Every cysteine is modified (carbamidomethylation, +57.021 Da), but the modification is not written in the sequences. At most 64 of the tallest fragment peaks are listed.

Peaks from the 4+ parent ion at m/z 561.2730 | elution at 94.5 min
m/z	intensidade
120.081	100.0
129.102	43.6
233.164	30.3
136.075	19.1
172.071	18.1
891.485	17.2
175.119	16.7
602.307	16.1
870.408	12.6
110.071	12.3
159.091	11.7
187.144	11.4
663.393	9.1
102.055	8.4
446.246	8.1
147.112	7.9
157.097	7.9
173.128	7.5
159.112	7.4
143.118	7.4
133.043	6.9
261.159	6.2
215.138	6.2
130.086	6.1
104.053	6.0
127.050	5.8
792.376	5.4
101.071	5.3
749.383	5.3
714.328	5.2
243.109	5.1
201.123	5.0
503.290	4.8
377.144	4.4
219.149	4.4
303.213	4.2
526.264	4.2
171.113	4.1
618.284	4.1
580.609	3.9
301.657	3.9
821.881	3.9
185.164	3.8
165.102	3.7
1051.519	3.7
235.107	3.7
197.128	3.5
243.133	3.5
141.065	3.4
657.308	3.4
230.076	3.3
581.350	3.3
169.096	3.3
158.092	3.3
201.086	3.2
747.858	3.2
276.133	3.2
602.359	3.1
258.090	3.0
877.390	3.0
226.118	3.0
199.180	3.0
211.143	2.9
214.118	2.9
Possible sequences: {"FLGNAPCGHYTFKFPQAMR": "90%"}
Modified residues: only the fixed ones
Chemical formula: C103H148N28O25S2
Theoretical neutral mass: 2241.0612 Da
Precursor mass error: +0.8 ppm
Cleavages seen: 5 of 18
Source protein: Large ribosomal subunit protein mL46 (MRPL46, Q9H2W6)
Protein positions: 204-222
Protein's organism: Homo sapiens
Measured neutral mass: 2241.063 Da
Order not fixed by the main ion series: F1-L2, G3-A5, C7-F14, P15-M18
Peak annotations:
mz,ion
175.119,y1
602.307,y5
301.657,y5²⁺
821.881,y13²⁺
870.408,y14²⁺
580.609,y14³⁺
261.159,b2
158.092,y1-NH3
233.164,a2
143.118,internal-LG-CO
169.096,internal-AP
171.113,internal-LG
172.071,internal-GN
226.118,internal-PQ
243.109,internal-GNA
258.090,internal-PC
101.071,imm. Q
104.053,imm. M
110.071,imm. H
120.081,imm. F
133.043,imm. C(cam)
136.075,imm. Y

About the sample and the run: The biological source of the sample is Homo sapiens. The proteins were cleaved with trypsin. Fragmentation was done with HCD.